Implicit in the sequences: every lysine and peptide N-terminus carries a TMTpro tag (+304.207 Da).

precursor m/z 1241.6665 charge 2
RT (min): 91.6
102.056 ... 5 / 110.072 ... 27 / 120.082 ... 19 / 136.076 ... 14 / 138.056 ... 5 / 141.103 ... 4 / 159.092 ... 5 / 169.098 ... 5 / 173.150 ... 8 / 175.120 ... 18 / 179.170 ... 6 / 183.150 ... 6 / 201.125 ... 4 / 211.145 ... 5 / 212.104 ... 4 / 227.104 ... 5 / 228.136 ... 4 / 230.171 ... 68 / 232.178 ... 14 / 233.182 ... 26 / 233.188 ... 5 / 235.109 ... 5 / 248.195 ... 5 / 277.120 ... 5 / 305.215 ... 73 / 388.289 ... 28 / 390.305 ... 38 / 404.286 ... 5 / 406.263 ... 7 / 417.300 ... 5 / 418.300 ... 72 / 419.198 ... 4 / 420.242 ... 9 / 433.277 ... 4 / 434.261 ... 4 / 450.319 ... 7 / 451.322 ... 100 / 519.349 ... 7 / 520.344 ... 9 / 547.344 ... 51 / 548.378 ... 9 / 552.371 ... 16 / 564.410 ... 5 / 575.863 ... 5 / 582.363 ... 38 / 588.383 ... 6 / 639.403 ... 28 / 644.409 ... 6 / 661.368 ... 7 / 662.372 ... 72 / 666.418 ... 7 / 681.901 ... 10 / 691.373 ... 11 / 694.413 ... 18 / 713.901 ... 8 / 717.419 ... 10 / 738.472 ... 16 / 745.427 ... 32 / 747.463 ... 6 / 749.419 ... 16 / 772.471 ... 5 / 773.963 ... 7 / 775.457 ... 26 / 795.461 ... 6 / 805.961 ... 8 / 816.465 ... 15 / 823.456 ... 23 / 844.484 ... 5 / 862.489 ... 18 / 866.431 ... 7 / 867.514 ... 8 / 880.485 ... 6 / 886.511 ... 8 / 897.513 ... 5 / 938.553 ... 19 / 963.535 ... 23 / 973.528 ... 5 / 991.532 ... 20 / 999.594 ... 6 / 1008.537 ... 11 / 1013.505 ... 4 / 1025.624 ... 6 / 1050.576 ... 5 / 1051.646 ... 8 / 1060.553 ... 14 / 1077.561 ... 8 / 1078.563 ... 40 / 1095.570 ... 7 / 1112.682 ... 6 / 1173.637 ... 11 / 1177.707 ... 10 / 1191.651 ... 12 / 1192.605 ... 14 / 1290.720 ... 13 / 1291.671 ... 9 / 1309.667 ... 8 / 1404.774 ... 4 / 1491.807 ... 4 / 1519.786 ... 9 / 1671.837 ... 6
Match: LEDLSESIVNDFAYMK
Assignment confidence: almost certain, 99%
Close rivals: none
PTMs: only the fixed ones; Molecular formula: C99[13C]14H178N20[15N]4O35S; Monoisotopic mass: 2481.2958 Da; Mass error: +9.1 ppm; Matched intensity: 54%; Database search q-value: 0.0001; Organism: Mus musculus; Precursor neutral mass: 2481.318 Da; Order not shown by the fragments: none
Ion assignments: 102.056 (imm E), 120.082 (imm F), 136.076 (imm Y), 201.125 (int(LS)), 235.109 (int(AY)), 305.215 (intact tag), 390.305 (a1), 418.300 (b1), 451.322 (y1), 519.349 (a2), 547.344 (b2), 582.363 (y2), 662.372 (b3), 745.427 (y3), 747.463 (a4), 775.457 (b4), 816.465 (y4), 844.484 (b5-H2O), 862.489 (b5), 963.535 (y5), 973.528 (b6-H2O), 991.532 (b6), 1050.576 (a7), 1060.553 (b7-H2O), 1078.563 (b7), 1173.637 (b8-H2O), 1191.651 (b8), 1192.605 (y7), 1290.720 (b9), 1291.671 (y8), 1404.774 (b10), 1519.786 (b11)

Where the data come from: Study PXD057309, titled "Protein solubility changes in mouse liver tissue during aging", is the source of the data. The sample comes from Mus musculus. Experimental condition: run type: fraction series; material: liver; fraction: 48. Proteins were digested with trypsin. For these measurements the instrument was Orbitrap Exploris 480 and fragmentation was done by HCD.